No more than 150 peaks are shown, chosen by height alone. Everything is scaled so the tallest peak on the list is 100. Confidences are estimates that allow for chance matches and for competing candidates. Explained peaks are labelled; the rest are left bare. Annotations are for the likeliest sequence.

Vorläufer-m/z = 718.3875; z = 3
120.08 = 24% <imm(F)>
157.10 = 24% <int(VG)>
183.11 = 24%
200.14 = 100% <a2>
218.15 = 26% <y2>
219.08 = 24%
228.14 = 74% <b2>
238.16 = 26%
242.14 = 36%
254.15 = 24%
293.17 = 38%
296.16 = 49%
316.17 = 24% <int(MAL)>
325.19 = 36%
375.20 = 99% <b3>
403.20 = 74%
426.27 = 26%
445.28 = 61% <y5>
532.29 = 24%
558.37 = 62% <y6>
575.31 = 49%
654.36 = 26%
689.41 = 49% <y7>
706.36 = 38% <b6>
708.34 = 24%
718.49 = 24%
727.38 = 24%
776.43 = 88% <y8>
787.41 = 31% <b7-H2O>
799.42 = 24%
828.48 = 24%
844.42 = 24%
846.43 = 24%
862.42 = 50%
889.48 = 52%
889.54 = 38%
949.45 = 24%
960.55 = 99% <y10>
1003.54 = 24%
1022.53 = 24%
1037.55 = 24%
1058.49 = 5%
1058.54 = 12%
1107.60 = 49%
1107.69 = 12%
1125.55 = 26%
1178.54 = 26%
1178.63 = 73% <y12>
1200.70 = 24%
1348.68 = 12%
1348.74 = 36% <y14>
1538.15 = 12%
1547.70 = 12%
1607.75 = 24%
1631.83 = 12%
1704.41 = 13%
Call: NIFFSPVGISMALSMLAVGAK - tentative, 50% or NIFFSPVGIAM[Oxidation]ALSMLAVGAK - doubtful, 35%

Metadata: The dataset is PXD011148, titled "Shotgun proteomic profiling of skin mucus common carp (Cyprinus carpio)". The sample comes from Cyprinus carpio. Sample conditions: material: skin mucus; treatment: non-exposed control; group: non-exposed control. The peptides result from digestion with trypsin. The mass spectrometer was TripleTOF 5600.